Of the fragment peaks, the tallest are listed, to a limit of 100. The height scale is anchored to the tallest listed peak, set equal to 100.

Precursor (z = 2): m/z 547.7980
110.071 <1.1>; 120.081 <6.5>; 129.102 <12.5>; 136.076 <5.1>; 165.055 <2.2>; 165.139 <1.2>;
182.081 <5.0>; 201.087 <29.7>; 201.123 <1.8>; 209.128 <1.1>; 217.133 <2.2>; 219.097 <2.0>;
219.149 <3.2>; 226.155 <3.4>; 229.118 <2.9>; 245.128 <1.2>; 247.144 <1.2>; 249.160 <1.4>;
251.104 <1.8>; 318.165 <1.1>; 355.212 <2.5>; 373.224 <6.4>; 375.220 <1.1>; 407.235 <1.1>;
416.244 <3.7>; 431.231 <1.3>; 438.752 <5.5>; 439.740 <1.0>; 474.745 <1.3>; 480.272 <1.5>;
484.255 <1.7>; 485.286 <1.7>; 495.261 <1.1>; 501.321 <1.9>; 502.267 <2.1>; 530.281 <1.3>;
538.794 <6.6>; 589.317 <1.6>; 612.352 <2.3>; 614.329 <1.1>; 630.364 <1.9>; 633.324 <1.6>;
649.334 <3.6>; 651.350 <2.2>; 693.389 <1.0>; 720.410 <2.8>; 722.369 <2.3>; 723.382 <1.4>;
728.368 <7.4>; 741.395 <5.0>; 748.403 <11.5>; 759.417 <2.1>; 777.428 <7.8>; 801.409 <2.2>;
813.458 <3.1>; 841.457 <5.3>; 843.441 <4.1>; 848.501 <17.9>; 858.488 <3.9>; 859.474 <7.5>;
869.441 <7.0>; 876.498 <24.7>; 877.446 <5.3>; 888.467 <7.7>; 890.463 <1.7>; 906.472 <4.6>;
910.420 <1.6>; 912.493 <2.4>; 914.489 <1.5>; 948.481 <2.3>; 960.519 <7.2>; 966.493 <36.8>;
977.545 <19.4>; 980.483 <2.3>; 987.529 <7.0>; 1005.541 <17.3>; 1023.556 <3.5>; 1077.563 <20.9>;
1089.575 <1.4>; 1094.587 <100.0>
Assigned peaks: y2 = 219.097, y3 = 318.165, y6 = 722.369, y7 = 869.441, y8 = 966.493, b2 = 226.155, b3 = 373.224, b4 = 501.321, b5 = 630.364, b6 = 777.428, b7 = 876.498, b7^2 = 438.752, b8 = 1005.541, y2-18 = 201.087, y8-18 = 948.481, y8-18^2 = 474.745, b2-17 = 209.128, b3-18 = 355.212, b5-18 = 612.352, b6-18 = 759.417, b7-18 = 858.488, b7-17 = 859.474, b8-18 = 987.529, a7 = 848.501, a8 = 977.545, p-18^2 = 538.794, p = 1094.587, PFKE internal = 502.267, PFKEF internal = 649.334, PFKEFV internal = 748.403, Imm-F = 120.081
Peptide call: KPFKEFVEA
Certainty: 0.99
Runners-up: none
Calculated mass: 1093.5808 Da | Error: +0.6 ppm | Share of listed intensity explained: 69% | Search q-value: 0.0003 | Protein: Serine/threonine-protein kinase 25 (STK25, O00506) | Taxon: Homo sapiens | Precursor neutral mass: 1093.581 Da | Order taken from the database: none

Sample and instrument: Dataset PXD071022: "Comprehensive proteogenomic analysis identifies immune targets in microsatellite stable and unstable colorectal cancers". Sample from Homo sapiens. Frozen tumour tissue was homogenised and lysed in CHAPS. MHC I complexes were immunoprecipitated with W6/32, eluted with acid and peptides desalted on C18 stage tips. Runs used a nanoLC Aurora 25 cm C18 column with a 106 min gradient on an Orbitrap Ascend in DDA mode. Sample details: material: primary tumor tissue (colon); clinical group: colorectal adenocarcinoma; extract: HLA class I peptides (W6/32 immunoprecipitation). These are peptides measured without any protease digest. The instrument used was Orbitrap Ascend.